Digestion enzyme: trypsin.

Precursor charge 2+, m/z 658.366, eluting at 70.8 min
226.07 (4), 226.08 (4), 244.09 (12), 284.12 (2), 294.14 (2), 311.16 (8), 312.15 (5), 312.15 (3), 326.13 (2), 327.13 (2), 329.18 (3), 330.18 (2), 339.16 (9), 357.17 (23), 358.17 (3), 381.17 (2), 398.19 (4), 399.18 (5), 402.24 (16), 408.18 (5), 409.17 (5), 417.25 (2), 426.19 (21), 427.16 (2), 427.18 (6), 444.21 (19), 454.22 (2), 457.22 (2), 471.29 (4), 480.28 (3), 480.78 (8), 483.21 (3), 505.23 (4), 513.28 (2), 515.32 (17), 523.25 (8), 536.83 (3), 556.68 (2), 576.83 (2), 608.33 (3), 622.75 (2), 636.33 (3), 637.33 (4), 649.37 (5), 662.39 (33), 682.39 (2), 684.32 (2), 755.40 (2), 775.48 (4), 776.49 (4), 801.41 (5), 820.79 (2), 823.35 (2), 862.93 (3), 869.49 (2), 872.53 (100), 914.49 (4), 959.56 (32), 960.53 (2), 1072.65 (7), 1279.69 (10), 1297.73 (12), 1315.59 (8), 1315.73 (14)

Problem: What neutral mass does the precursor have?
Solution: That works out to 1314.717 Da: (m/z − 1.00728) × 2.

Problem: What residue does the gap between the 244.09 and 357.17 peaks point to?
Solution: Between the peaks lies a gap of 113.08, matching leucine or isoleucine (L/I), for which the residue mass is 113.08.

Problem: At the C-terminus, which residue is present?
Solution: Arginine (R)

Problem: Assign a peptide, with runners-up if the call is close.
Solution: ENLSPLFIIGGR, almost certain

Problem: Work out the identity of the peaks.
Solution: b2-H2O (226.08); b2 (244.09); a3 (329.18); b3-H2O (339.16); b3 (357.17); y4 (402.24); b4-H2O (426.19); b4-NH3 (427.18); b4 (444.21); y9-H2O++ (471.29); y9++ (480.28); y5 (515.32); b5-H2O (523.25); y10++ (536.83); b6-H2O (636.33); precursor-H2O++ (649.37); y6 (662.39); y7 (775.48); b7 (801.41); y8 (872.53); b8 (914.49); y9 (959.56); y10 (1072.65); precursor (1315.73)

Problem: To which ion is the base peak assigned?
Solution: The peak at m/z 872.53 comes from y8, that is, the last 8 residues (PLFIIGGR), charge 1+.